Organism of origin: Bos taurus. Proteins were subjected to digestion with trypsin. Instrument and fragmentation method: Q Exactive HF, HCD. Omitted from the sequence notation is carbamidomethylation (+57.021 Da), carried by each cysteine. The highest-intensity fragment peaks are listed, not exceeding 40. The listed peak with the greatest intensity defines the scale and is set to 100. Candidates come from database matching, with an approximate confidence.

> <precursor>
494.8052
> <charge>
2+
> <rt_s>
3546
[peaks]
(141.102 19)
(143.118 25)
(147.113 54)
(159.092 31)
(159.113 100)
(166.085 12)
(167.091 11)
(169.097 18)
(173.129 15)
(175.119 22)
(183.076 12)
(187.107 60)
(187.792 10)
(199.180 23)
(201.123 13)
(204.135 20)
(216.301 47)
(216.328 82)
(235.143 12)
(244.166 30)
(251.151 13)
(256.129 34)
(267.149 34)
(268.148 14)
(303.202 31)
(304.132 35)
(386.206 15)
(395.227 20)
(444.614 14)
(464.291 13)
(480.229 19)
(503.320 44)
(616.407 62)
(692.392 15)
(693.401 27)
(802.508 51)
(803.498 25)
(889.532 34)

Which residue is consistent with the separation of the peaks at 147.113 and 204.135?
The step is 57.022; glycine (G) has residue mass 57.021 and matches it.

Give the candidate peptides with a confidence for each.
VSSVLSLVGK
Confidence in the match: 0.99
Runners-up: nothing close

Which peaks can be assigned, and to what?
147.113 is y1 | 204.135 is y2 | 303.202 is y3 | 503.320 is y5 | 616.407 is y6 | 802.508 is y8 | 889.532 is y9 | 187.107 is b2 | 169.097 is b2-H2O | 256.129 is b3-H2O | 159.113 is a2 | 173.129 is int(LS-CO) | 201.123 is int(LS)

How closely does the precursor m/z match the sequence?
Theoretical m/z 494.8055; mass error -0.6 ppm.

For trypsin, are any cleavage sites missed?
Zero.

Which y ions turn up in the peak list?
y1, y2, y3, y5, y6, y8 and y9.